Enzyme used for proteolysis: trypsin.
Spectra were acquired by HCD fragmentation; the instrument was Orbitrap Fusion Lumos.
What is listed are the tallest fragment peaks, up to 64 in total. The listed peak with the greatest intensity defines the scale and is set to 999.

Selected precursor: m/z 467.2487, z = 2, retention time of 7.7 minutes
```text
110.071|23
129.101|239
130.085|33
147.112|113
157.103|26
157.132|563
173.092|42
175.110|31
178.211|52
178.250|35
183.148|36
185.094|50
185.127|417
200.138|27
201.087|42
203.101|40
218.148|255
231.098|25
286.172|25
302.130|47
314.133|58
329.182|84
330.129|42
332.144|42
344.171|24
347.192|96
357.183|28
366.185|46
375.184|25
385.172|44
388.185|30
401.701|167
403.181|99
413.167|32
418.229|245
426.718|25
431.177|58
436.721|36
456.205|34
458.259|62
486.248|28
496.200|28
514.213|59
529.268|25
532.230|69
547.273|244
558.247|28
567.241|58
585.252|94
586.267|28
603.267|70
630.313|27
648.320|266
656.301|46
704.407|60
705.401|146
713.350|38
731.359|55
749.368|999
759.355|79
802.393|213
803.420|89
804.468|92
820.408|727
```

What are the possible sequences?
IATTEAEAK
Confidence: almost certain
Also possible: none close

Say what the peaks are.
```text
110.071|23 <unknown>
129.101|239 <y1-H2O>
130.085|33 <y1-NH3>
147.112|113 <y1>
157.103|26 <unknown>
157.132|563 <a2>
173.092|42 <int AT>
175.110|31 <unknown>
178.211|52 <unknown>
178.250|35 <unknown>
183.148|36 <unknown>
185.094|50 <int TT-H2O>
185.127|417 <b2>
200.138|27 <y2-H2O>
201.087|42 <int EA>
203.101|40 <int TT>
218.148|255 <y2>
231.098|25 <int TE>
286.172|25 <b3>
302.130|47 <unknown>
314.133|58 <int TTE-H2O>
329.182|84 <y3-H2O>
330.129|42 <int EAE>
332.144|42 <int TTE>
344.171|24 <unknown>
347.192|96 <y3>
357.183|28 <unknown>
366.185|46 <y7-H2O^2+>
375.184|25 <y7^2+>
385.172|44 <unknown>
388.185|30 <unknown>
401.701|167 <y8-H2O^2+>
403.181|99 <int ATTE>
413.167|32 <unknown>
418.229|245 <y4>
426.718|25 <unknown>
431.177|58 <int TEAE>
436.721|36 <unknown>
456.205|34 <unknown>
458.259|62 <unknown>
486.248|28 <unknown>
496.200|28 <unknown>
514.213|59 <unknown>
529.268|25 <y5-H2O>
532.230|69 <unknown>
547.273|244 <y5>
558.247|28 <unknown>
567.241|58 <unknown>
585.252|94 <unknown>
586.267|28 <unknown>
603.267|70 <unknown>
630.313|27 <y6-H2O>
648.320|266 <y6>
656.301|46 <unknown>
704.407|60 <unknown>
705.401|146 <unknown>
713.350|38 <unknown>
731.359|55 <y7-H2O>
749.368|999 <y7>
759.355|79 <unknown>
802.393|213 <y8-H2O>
803.420|89 <unknown>
804.468|92 <unknown>
820.408|727 <y8>
```

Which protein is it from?
Uncharacterized protein (I4F81_002912, A0ACC3BRV4, Pyropia yezoensis), residues 793 to 801.

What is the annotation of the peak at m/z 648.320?
The peak at m/z 648.320 is y6: the last 6 residues (TEAEAK), charge 1+.

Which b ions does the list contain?
b2 and b3.